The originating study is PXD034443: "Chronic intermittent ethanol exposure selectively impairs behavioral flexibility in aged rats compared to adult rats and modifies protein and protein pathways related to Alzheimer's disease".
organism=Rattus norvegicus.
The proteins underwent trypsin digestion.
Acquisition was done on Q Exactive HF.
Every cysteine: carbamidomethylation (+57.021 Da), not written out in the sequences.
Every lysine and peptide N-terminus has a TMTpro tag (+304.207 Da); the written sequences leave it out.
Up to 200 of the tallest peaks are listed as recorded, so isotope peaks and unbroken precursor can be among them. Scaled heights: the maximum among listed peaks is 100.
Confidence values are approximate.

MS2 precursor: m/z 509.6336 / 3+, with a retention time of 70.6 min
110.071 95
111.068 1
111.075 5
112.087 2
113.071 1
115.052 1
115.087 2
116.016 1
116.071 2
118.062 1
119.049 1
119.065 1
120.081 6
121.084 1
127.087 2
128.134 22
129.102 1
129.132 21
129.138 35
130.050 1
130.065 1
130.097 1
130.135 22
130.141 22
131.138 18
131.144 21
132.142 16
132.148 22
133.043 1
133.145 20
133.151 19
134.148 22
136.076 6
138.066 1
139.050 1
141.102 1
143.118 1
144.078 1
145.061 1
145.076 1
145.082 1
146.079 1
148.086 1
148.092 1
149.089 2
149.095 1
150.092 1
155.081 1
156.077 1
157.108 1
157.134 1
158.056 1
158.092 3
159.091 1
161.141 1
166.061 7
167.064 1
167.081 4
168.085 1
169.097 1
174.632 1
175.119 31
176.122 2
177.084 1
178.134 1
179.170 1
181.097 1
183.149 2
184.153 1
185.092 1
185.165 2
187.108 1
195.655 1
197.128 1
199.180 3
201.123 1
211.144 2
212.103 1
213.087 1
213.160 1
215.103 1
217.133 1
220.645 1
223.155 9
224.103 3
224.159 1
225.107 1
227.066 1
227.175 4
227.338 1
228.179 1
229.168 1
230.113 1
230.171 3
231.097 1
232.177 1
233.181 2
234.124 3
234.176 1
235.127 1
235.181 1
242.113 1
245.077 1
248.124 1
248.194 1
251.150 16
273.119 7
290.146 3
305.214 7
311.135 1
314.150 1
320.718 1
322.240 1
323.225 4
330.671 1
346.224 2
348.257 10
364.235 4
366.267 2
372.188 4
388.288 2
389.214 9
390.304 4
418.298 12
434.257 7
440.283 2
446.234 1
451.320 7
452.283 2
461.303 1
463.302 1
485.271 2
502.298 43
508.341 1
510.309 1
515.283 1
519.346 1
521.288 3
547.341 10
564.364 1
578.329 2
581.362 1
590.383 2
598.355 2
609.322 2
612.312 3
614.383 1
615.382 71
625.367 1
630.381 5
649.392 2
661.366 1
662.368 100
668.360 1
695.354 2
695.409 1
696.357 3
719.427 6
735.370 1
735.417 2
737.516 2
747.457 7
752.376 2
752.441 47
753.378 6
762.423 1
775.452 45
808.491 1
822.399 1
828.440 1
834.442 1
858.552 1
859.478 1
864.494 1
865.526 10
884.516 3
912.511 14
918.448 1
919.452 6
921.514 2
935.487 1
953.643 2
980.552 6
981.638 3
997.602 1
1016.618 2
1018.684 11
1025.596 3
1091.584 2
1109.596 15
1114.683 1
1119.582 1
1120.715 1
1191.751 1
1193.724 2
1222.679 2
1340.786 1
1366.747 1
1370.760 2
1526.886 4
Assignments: 110.07 (immonium H); 111.08 (immonium H M+1); 112.09 (immonium R-NH3); 128.13 (reporter ion); 129.13 (reporter ion); 129.14 (reporter ion); 130.14 (reporter ion); 130.14 (reporter ion); 131.14 (reporter ion); 131.14 (reporter ion); 132.14 (reporter ion); 132.15 (reporter ion); 133.15 (reporter ion); 133.15 (reporter ion); 134.15 (reporter ion); 157.11 (y1-H2O); 158.09 (y1-NH3); 175.12 (y1); 176.12 (y1 M+1); 185.17 (int LV-CO); 187.11 (int VD-CO); 199.18 (int LL-CO); 213.16 (int LV); 215.10 (int VD); 223.16 (int IH-CO); 224.16 (int IH-CO M+1); 227.07 (int ED-H2O); 227.18 (int LL); 228.18 (int LL M+1); 245.08 (int ED); 251.15 (int IH); 273.12 (y2-NH3); 290.15 (y2); 305.21 (tag ion); 364.24 (int IHL); 372.19 (y3-NH3); 389.21 (y3); 390.30 (a1); 418.30 (b1); 463.30 (int HLLV); 485.27 (y4-NH3); 502.30 (y4); 519.35 (a2); 547.34 (b2); 598.36 (y5-NH3); 615.38 (y5); 662.37 (b3); 735.42 (y6-NH3); 747.46 (a4); 752.44 (y6); 775.45 (b4); 865.53 (y7); 884.52 (a5); 912.51 (b5); 980.55 (y8); 997.60 (a6); 1025.60 (b6); 1091.58 (y9-H2O); 1109.60 (y9); 1526.89 (precursor)
Peptide matches:
* IEDIHLLVDR, almost certain, 99%
Modified residues: only the fixed ones; Molecular formula: C62[13C]7H116N16[15N]2O20; Mass error: +0.1 ppm; Matched intensity: 79%; Bond coverage: 9 of 9; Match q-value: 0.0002; Protein match: Autotaxin (Enpp2, Q64610); Protein positions: 440-449; Measured neutral mass: 1525.879 Da; Residues the ladder does not order: none